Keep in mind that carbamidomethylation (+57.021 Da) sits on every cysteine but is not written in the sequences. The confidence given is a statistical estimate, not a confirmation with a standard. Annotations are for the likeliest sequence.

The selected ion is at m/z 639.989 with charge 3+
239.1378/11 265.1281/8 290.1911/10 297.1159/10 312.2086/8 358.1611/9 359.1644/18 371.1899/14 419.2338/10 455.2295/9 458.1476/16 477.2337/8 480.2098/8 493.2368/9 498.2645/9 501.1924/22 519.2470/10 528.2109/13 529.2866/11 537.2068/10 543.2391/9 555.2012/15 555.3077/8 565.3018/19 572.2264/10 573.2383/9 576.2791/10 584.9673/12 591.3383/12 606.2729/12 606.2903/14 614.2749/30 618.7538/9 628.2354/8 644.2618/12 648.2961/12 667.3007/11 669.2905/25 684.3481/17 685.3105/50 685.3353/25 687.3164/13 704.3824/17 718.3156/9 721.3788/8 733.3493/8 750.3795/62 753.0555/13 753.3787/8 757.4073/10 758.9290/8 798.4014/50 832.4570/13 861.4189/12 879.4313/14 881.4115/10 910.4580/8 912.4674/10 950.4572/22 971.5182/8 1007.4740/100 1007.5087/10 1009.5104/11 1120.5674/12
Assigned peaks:
- b3, 358.1611
- LGAE internal, 371.1899
- b5, 543.2391
- y5, 565.3018
- b6, 614.2749
- b7-H2O, 667.3007
- b7, 685.3105
- y7-NH3, 733.3493
- y7, 750.3795
- b8, 798.4014
- y8-H2O, 861.4189
- y8, 879.4313
- y9, 950.4572
- y10, 1007.4740
- y11, 1120.5674
Leading candidate: IDEANAALLGAEGQFEAAK, probability 99%
Modifications: none | Backbone bonds with an ion: 10 of 18 | Source protein: Membrane fusion protein, multidrug efflux system (SAMN05444388_102477, A0A1M5JDU9) | Taxon: Flavobacterium johnsoniae | Order taken from the database: I1-E3, A4-N5, G13-Q14, F15-K19

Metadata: The sample is from Flavobacterium johnsoniae. Conditions of this sample: medium: CYE medium. Peptides were produced with trypsin as the protease. The mass spectrometer used for acquisition was timsTOF Pro.